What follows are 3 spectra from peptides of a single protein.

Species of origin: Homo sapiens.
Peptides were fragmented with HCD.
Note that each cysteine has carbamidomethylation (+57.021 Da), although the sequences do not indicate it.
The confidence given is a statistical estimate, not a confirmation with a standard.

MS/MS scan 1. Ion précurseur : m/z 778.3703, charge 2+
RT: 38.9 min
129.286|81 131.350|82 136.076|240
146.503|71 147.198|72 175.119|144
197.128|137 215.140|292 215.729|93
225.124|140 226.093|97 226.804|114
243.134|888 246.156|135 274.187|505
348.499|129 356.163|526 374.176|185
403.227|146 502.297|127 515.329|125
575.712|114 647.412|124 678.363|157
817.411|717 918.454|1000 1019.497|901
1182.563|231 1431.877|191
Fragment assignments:
- imm Y, 136.076
- y1, 175.119
- a2, 215.140
- b2-18, 225.124
- b2, 243.134
- y2, 274.187
- b3-18, 356.163
- b3, 374.176
- y3, 403.227
- y4, 502.297
- y7, 817.411
- y8, 918.454
- y9, 1019.497
- y10, 1182.563
Interpretation: ELMYTTGEEVEVR
Certainty: high, 99%

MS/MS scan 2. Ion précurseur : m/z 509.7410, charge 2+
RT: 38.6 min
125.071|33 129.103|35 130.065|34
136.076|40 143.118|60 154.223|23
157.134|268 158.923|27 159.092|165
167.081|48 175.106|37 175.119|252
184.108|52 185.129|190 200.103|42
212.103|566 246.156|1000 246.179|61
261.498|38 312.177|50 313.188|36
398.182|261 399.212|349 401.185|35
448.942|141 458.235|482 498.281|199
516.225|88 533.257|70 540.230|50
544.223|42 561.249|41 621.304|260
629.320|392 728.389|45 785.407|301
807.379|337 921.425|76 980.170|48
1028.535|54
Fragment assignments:
- imm Y, 136.076
- imm W, 159.092
- y1, 175.119
- a2, 184.108
- b2, 212.103
- y2, 246.156
- b3, 398.182
- y4, 458.235
- b4-17, 544.223
- b4, 561.249
- y5, 621.304
- y6, 807.379
- y7, 921.425
Interpretation: PNWYPDAR
Certainty: high, 99%

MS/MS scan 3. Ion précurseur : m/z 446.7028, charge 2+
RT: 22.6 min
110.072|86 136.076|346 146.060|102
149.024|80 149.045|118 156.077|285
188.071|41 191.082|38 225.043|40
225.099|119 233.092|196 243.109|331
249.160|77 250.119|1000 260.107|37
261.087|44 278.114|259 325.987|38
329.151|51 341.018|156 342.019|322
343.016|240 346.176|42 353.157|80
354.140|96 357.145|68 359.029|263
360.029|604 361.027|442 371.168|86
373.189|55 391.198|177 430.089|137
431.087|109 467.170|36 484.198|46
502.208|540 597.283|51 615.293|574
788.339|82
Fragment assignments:
- imm H, 110.072
- imm Y, 136.076
- y1, 156.077
- y2-18, 225.099
- y2, 243.109
- a2, 250.119
- internal-MQ, 260.107
- b2-17, 261.087
- b2, 278.114
- y3-18, 353.157
- y3-17, 354.140
- y3, 371.168
- b3-18, 373.189
- b3, 391.198
- y4-18, 484.198
- y4, 502.208
- y5-18, 597.283
- y5, 615.293
Interpretation: NYIMQSH
Certainty: high, 99%

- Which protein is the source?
  ATP-dependent RNA helicase SUPV3L1, mitochondrial (SUPV3L1, Q8IYB8).

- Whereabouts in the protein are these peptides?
  NYIMQSH (129-135), PNWYPDAR (189-196), ELMYTTGEEVEVR (331-343).

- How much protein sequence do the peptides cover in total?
  4% (28 of 786 residues).